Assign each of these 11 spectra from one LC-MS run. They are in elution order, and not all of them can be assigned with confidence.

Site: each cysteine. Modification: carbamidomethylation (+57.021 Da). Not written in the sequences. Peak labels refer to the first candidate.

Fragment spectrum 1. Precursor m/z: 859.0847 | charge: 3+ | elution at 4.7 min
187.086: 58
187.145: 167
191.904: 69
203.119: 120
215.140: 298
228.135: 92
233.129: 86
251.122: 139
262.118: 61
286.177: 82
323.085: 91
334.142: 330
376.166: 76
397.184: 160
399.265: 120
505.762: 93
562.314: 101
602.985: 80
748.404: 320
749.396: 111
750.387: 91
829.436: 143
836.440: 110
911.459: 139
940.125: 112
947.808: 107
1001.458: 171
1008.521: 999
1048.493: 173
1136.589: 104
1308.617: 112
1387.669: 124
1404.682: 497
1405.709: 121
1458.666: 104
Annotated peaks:
562.314  y5
748.404  y6 +W
911.459  y7 +Y
1008.521  y8 +P
1404.682  y12
1001.458  b8
1387.669  y12-NH3
251.122  a2
187.145  internal LT-CO
215.140  internal LT
228.135  internal NL
262.118  internal FN
397.184  internal PANN
Hits:
  FMSFNFNLVAPANNPYWNSLTK	probable
PTMs: none
Calculated monoisotopic mass: 2574.2366 Da
Mass error: -1.7 ppm
Bonds covered: 6 of 21

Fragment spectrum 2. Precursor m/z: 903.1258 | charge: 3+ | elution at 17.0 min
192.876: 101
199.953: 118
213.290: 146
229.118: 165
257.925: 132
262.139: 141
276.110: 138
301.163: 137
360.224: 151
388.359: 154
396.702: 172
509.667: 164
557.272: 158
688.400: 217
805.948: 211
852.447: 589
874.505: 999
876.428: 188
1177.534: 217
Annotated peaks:
360.224  y3 +NVK
688.400  y6 +TQV
874.505  y8 +SV
1177.534  b11
Hits:
  SDMGSVQMELVTTINNISVTQVNVK	possible

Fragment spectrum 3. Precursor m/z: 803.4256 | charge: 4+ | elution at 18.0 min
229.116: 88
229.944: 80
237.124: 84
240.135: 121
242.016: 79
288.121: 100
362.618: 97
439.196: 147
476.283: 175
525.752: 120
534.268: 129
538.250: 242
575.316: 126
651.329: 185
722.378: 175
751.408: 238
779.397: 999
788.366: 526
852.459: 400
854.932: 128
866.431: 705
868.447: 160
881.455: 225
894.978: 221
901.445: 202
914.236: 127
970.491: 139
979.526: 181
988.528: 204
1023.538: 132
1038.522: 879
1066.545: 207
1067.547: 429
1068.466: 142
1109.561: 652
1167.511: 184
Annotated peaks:
538.250  y4
651.329  y5 +L
722.378  y6 +A
779.397  y7 +G
866.431  y8 +S
979.526  y9 +L
1066.545  y10 +S
894.978  b18 2+
1023.538  b21 2+ +VSA
852.459  y17-H2O 2+
Hits:
  (pyro)-QVDGGLKPVFALGHSLGEVSAVSLSGALDFEK	probable
PTMs: cyclisation to pyroglutamate on the N-terminus
Calculated monoisotopic mass: 3209.6608 Da
Mass error: +3.9 ppm
Bonds covered: 9 of 31
Species: Helicobacter pylori

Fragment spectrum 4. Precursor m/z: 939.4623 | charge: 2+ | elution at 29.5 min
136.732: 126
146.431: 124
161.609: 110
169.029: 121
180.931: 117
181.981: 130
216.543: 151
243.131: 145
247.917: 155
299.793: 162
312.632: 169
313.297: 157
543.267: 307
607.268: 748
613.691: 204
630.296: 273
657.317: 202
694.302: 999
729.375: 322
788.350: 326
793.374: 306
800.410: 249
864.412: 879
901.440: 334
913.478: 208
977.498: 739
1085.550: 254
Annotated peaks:
607.268  y5
694.302  y6 +S
793.374  y7 +V
864.412  y8 +A
977.498  y9 +L
657.317  b6
788.350  b7 +M
901.440  b8 +L
1085.550  b10 +LA
729.375  y7-CH4SO
800.410  y8-CH4SO
Hits:
  DDLAEIMLLAVSPGM(ox)MR	possible
  DDLAEIMLLAVSPGMM(ox)R	possible
Same sequence; the site is what is uncertain.
Species: Helicobacter pylori

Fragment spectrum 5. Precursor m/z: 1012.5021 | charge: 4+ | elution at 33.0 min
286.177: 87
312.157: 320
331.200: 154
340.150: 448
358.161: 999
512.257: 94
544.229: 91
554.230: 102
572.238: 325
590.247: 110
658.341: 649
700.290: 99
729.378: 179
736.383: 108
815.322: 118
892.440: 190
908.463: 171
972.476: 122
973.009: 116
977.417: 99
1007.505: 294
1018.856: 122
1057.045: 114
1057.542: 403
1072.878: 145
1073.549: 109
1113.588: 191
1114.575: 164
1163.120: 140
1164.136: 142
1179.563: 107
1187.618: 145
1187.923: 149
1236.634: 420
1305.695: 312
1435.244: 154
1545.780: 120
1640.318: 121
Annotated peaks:
331.200  y3 +SPK
658.341  y6 +PTE
729.378  y7 +A
892.440  y8 +Y
1007.505  y19 2+
1057.045  y20 2+ +V
1113.588  y21 2+ +L
1163.120  y22 2+ +V
358.161  b3 +EDI
590.247  b5 +MT
340.150  b3-H2O
572.238  b5-H2O
700.290  b6-H2O
815.322  b7-NH3
977.417  b8-H2O
Hits:
  EDIMTQNYALMQHFVLVAQGMRPPVGEVYAPTESPK	probable
PTMs: none
Calculated monoisotopic mass: 4045.9740 Da
Mass error: +1.3 ppm
Bonds covered: 10 of 35
Species: Helicobacter pylori

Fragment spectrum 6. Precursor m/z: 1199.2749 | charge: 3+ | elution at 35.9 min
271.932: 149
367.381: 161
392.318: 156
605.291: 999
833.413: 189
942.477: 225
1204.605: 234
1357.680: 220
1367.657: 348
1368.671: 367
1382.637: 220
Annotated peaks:
942.477  y7
1204.605  y9 +FD
1367.657  y10 +Y
605.291  b6
833.413  b8 +VE
1357.680  b13
1368.671  y10 13C
Hits:
  (pyro)-QEPAPVVEEKPAVESGTIIASIYFDFDKYEIK	possible

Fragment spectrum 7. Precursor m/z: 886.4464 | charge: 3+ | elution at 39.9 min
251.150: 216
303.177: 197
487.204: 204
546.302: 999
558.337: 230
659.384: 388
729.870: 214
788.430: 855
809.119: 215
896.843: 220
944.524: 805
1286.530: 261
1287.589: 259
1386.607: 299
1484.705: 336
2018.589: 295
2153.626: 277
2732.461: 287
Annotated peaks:
546.302  y4
659.384  y5 +L
788.430  y6 +E
Hits:
  DALNDLTSAELNPLSSDLELENKR	possible

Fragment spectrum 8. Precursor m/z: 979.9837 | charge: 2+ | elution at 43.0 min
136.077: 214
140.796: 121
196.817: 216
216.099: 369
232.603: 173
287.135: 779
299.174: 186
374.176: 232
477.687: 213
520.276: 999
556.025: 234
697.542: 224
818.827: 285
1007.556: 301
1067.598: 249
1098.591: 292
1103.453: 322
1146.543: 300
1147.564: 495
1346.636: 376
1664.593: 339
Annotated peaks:
1146.543  y9
1346.636  y11 +EA
216.099  b2 +SQ
287.135  b3 +A
520.276  y4-H2O
299.174  internal ALN
136.077  immonium Y
Hits:
  SQALNVEAFENFAEYVK	probable
PTMs: none
Calculated monoisotopic mass: 1957.9422 Da
Mass error: +5.5 ppm
Bonds covered: 4 of 16
Species: Helicobacter pylori

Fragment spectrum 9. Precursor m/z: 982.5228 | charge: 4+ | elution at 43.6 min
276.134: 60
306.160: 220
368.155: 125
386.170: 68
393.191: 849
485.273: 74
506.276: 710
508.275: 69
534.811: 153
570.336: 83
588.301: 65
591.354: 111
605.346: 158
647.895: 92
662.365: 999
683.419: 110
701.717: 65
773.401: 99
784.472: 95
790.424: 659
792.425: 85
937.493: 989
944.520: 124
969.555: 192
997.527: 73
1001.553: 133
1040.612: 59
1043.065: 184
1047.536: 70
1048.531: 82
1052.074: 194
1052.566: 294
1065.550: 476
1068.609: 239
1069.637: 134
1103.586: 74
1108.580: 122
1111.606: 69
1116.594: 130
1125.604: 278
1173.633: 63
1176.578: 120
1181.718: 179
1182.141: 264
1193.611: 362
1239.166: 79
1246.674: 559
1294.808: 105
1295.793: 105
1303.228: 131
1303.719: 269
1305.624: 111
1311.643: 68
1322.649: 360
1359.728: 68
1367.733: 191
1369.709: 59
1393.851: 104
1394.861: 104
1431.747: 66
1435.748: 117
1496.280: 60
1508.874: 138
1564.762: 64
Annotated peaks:
306.160  y2 +MR
393.191  y3 +S
506.276  y4 +L
605.346  y5 +V
662.365  y6 +G
790.424  y7 +Q
937.493  y8 +F
1065.550  y9 +Q
1193.611  y10 +Q
1322.649  y11 +E
1435.748  y12 +I
1564.762  y13 +E
1048.531  y27 3+
570.336  b5
683.419  b6 +L
784.472  b7 +T
969.555  b9 +GQ
485.273  b9 2+
1068.609  b10 +V
534.811  b10 2+
1181.718  b11 +I
591.354  b11 2+
647.895  b12 2+ +L
1393.851  b13 +V
1508.874  b14 +D
944.520  b17 2+ +HNQ
1001.553  b18 2+ +N
1052.074  b19 2+ +T
701.717  b19 3+
1125.604  b20 2+ +F
1182.141  b21 2+ +I
1246.674  b22 2+ +E
1303.228  b23 2+ +I
1367.733  b24 2+ +E
1431.747  b25 2+ +Q
997.527  b26 3+ +Q
773.401  y7-NH3
1047.536  y9-H2O
1176.578  y10-NH3
588.301  y10-H2O 2+
1305.624  y11-NH3
1043.065  b19-H2O 2+
1116.594  b20-H2O 2+
1173.633  b21-NH3 2+
276.134  internal QF
368.155  internal EQQ-H2O
386.170  internal EQQ
1303.719  b23 2+ 13C
1394.861  b13 13C
Hits:
  RLNSVLTGQVILVDHNQNTFIEIEQQFQGVLSMR	likely
  RLNSVLTGQVILVDNHQNTFIEIEQQFQGVLSMR	unlikely
More than one sequence is compatible with the scan.

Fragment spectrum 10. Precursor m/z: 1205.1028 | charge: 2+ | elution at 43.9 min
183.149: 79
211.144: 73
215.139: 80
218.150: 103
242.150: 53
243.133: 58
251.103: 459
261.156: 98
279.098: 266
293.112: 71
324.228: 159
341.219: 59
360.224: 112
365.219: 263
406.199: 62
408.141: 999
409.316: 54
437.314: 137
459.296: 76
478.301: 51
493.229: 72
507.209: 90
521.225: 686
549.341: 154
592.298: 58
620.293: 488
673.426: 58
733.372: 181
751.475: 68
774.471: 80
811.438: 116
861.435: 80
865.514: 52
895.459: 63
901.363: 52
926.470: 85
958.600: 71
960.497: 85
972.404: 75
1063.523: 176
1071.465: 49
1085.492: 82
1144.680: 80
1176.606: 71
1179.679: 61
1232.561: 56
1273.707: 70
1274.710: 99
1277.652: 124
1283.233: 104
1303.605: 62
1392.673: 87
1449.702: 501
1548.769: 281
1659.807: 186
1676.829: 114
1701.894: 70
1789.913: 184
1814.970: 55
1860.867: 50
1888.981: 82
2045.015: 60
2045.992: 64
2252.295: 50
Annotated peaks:
218.150  y2 +AK
365.219  y3 +F
478.301  y4 +L
549.341  y5 +A
811.438  y7 +FD
926.470  y8 +D
1063.523  y9 +H
1176.606  y10 +L
1277.652  y11 +T
1392.673  y12 +D
1449.702  y13 +G
1548.769  y14 +V
1676.829  y15 +Q
1789.913  y16 +L
895.459  y16 2+
1888.981  y17 +V
279.098  b2 +DY
408.141  b3 +E
521.225  b4 +I
620.293  b5 +V
733.372  b6 +L
861.435  b7 +Q
960.497  b8 +V
1860.867  b16
1659.807  y15-NH3
251.103  a2
493.229  a4
592.298  a5
215.139  internal TL
242.150  internal LQ
243.133  internal EI
293.112  internal YE
341.219  internal VLQ
406.199  internal YEI
Hits:
  DYEIVLQVGDTLHDFDALFAK	possible
  DYEIVLQVGDTLHDFDAIFAK	possible
Mass alone cannot separate the I and L versions.

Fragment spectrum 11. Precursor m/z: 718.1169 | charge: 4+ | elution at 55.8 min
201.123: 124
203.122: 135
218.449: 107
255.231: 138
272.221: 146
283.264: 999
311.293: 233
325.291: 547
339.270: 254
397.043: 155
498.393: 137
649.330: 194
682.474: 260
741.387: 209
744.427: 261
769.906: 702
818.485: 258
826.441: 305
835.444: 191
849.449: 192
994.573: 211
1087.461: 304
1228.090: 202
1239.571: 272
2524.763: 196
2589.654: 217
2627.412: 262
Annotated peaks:
744.427  y6
994.573  y8 +HL
741.387  y13 2+
769.906  y14 2+ +G
826.441  y15 2+ +I
1087.461  b10-H2O
203.122  a2
Hits:
  VMTQEETGQTLIGGMGELHLEIIVDR	possible

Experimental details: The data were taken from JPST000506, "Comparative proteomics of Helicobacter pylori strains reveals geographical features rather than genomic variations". Sample conditions: organism: Helicobacter pylori. Proteins were subjected to digestion with trypsin.